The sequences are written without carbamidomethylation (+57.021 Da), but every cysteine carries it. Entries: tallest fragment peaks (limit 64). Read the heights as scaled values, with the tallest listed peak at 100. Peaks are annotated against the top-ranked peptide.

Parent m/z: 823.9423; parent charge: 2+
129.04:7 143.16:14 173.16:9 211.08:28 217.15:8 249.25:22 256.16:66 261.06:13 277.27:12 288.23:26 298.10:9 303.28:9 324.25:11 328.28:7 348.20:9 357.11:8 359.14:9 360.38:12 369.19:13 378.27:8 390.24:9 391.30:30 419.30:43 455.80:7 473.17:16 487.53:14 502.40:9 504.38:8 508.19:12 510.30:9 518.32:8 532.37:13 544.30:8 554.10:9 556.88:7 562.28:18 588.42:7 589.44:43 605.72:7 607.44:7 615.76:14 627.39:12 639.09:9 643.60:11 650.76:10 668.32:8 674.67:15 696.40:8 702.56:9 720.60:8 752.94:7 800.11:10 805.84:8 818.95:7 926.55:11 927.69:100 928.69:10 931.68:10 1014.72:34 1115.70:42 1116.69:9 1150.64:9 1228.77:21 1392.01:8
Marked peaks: 288.23 [y2 +LR], 589.44 [y5 +DAD], 702.56 [y6 +I], 927.69 [y8 +PQ], 1014.72 [y9 +S], 1115.70 [y10 +T], 1228.77 [y11 +L], 696.40 [y12^2 +Y], 752.94 [y13^2 +L], 143.16 [b2 +AA], 256.16 [b3 +L], 419.30 [b4 +Y], 532.37 [b5 +L], 720.60 [b7 +TS], 391.30 [a4], 504.38 [a5], 928.69 [y8+i], 1116.69 [y10+i]
Top candidate: AALYLTSPQIDADLR - very high
Formula: C73H119N19O24
Error: +1.5 ppm
Explained intensity: 50%
Cleavages seen: 9 of 14
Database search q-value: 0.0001
Species: Methylorubrum extorquens
Neutral mass: 1645.870 Da
Residues whose order the peaks leave open: P8-Q9, D11-D13, L14-R15

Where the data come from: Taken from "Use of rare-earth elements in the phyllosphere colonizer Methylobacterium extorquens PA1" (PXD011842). Sample origin: Methylorubrum extorquens PA1. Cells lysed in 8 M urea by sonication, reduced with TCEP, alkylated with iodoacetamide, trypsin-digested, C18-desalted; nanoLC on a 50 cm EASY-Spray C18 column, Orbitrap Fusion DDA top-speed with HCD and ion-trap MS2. Experimental condition: strain: PA1; material: bacterial cells. Enzymatic digestion was performed using trypsin. Recorded with HCD fragmentation (instrument: Orbitrap Fusion). Fragment masses are of low resolution, good to about 0.5 m/z.